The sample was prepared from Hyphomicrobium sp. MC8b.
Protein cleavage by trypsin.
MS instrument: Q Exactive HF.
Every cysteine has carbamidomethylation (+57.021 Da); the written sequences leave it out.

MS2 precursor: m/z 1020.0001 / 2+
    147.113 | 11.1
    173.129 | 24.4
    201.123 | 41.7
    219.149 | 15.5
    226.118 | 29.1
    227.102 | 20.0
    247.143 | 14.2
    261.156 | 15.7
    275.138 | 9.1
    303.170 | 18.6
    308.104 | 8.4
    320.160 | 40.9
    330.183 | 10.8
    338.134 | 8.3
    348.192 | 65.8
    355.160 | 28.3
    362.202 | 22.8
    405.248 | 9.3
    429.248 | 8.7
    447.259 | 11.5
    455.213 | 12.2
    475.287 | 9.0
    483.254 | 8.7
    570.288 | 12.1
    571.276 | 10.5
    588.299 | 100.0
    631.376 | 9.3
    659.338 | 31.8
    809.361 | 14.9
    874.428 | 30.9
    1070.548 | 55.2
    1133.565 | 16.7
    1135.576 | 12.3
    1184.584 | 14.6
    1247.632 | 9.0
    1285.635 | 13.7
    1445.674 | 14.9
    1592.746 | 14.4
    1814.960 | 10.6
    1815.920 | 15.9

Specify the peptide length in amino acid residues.
18 residues in total.

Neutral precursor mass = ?
The value is 2037.986 Da, the product of (m/z − 1.00728) and 2.

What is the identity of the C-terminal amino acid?
Lysine [K].

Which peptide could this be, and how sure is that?
SLFVFCTNPVSQAPETNK
Match confidence: 0.99

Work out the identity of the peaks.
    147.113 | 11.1 y1
    173.129 | 24.4 a2
    201.123 | 41.7 b2
    219.149 | 15.5 int. FV-CO
    226.118 | 29.1 none
    227.102 | 20.0 int. PE
    247.143 | 14.2 int. FV
    261.156 | 15.7 y2
    275.138 | 9.1 none
    303.170 | 18.6 none
    308.104 | 8.4 int. FC
    320.160 | 40.9 none
    330.183 | 10.8 b3-H2O
    338.134 | 8.3 none
    348.192 | 65.8 b3
    355.160 | 28.3 none
    362.202 | 22.8 y3
    405.248 | 9.3 none
    429.248 | 8.7 b4-H2O
    447.259 | 11.5 b4
    455.213 | 12.2 none
    475.287 | 9.0 none
    483.254 | 8.7 int. PVSQA
    570.288 | 12.1 y5-H2O
    571.276 | 10.5 y5-NH3
    588.299 | 100.0 y5
    631.376 | 9.3 none
    659.338 | 31.8 y6
    809.361 | 14.9 none
    874.428 | 30.9 y8
    1070.548 | 55.2 y10
    1133.565 | 16.7 none
    1135.576 | 12.3 none
    1184.584 | 14.6 y11
    1247.632 | 9.0 none
    1285.635 | 13.7 y12
    1445.674 | 14.9 y13
    1592.746 | 14.4 y14
    1814.960 | 10.6 none
    1815.920 | 15.9 none

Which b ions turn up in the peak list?
b2, b3 and b4.